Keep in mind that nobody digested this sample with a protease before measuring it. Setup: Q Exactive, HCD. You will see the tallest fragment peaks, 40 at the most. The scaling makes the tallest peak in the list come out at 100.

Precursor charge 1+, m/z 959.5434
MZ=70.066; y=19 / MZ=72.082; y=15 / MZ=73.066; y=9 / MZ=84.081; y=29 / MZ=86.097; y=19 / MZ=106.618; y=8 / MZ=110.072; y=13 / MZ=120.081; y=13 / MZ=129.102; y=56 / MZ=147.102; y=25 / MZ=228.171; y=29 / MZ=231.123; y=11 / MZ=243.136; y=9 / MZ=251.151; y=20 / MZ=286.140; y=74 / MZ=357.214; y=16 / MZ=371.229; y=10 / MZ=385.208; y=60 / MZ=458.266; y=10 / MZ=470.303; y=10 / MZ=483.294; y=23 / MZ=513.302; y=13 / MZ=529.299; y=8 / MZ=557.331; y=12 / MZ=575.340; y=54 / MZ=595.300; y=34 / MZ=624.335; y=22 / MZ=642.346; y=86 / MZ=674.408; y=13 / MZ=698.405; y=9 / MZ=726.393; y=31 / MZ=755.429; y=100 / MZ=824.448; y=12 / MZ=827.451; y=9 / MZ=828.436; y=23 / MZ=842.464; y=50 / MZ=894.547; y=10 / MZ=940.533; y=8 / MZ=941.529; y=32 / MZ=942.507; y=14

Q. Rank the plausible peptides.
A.
- GEVVKELSV: 99%

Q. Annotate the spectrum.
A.
| m/z | ion |
|---|---|
| 755.429 | b7 |
| 642.346 | b6 |
| 286.140 | b3 |
| 385.208 | b4 |
| 575.340 | y5 |
| 842.464 | b8 |
| 941.529 | p-18 |
| 228.171 | int VK |
| 84.081 | imm K-17 |
| 624.335 | b6-18 |
| 86.097 | imm L/I |
| 357.214 | a4 |
| 72.082 | imm V |
| 942.507 | p-17 |
| 513.302 | b5 |
| 674.408 | y6 |
| 824.448 | b8-18 |
| 557.331 | y5-18 |
| 371.229 | int KEL |
| 243.136 | int EL |

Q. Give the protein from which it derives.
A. LIM domain and actin-binding protein 1 (LIMA1, Q9UHB6), residues 734 to 742.

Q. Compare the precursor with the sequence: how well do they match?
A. With a calculated m/z of 959.5408, the error comes to +2.7 ppm.

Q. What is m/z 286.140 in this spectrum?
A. The ion observed at m/z 286.140 is b3. It represents the first 3 residues (GEV), charge 1+.

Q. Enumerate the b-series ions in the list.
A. b3, b4, b5, b6, b7 and b8.